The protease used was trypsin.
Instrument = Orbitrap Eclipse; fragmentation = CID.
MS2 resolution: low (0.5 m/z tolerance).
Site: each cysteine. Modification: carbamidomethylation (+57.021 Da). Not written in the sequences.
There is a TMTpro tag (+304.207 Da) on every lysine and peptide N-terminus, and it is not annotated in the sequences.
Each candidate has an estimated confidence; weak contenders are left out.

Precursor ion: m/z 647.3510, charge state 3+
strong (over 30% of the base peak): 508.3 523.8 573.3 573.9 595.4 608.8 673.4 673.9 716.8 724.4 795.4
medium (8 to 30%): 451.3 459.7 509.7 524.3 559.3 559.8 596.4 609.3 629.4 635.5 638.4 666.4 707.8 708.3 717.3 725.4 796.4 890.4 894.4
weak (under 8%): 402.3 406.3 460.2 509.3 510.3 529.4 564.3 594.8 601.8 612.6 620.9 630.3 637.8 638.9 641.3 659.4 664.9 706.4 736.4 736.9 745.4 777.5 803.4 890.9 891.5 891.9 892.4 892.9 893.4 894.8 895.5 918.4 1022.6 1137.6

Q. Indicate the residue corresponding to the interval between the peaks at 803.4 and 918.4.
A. The step is 115.0; aspartate (D) has residue mass 115.0 and matches it.

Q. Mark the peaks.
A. b4^2 (402.3) | b1 (406.3) | y1 (451.3) | b5^2 (459.7) | y2 (508.3) | y2 13C (509.3) | b6^2 (523.8) | b7^2 (573.3) | y3 (595.4) | y3 13C (596.4) | b8^2 (608.8) | y9^2 (637.8) | b3 (666.4) | b9^2 (673.4) | y4-H2O (706.4) | b10-H2O^2 (707.8) | b10^2 (716.8) | y4 (724.4) | y4 13C (725.4) | b11^2 (745.4) | y5-H2O (777.5) | y5 (795.4) | y5 13C (796.4) | b4 (803.4) | y6 (894.4) | b5 (918.4) | y7 (1022.6) | y8 (1137.6)

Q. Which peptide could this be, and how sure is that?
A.
- TPYHDQVAESGK - high, 99%